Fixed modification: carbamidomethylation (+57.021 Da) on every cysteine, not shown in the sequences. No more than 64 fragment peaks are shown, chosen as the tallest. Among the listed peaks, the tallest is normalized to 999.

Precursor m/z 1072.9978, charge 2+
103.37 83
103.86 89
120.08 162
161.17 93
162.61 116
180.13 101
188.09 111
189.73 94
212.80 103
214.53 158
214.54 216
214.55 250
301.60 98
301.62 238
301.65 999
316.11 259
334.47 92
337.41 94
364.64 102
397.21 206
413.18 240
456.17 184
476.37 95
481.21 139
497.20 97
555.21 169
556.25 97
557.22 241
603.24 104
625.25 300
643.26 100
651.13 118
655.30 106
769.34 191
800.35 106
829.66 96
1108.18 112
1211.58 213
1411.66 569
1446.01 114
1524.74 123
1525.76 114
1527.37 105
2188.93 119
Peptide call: SAFDEAIAELDTLNEESYK (prob. 90%)
PTMs: none; Formula: C93H141N21O37; Calculated monoisotopic mass: 2143.9797 Da; Matched intensity: 26%; Backbone bonds with an ion: 6 of 18; Order taken from the database: S1-A6, A8-E9, L10-L13, S17-K19
Labelled peaks: 397.21 is y_3, 655.30 is y_5, 769.34 is y_6, 1211.58 is y_10, 1411.66 is y_12, 1524.74 is y_13, 603.24 is b_6-H2O, 316.11 is internal DEA, 120.08 is imm(F)

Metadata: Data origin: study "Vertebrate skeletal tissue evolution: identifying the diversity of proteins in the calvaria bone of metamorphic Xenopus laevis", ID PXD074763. The specimen is from Xenopus laevis. Digestion of the proteins employed trypsin. Acquisition was done on Q Exactive HF-X. Where isotope peaks gave a fragment's charge, it was converted to its singly charged m/z.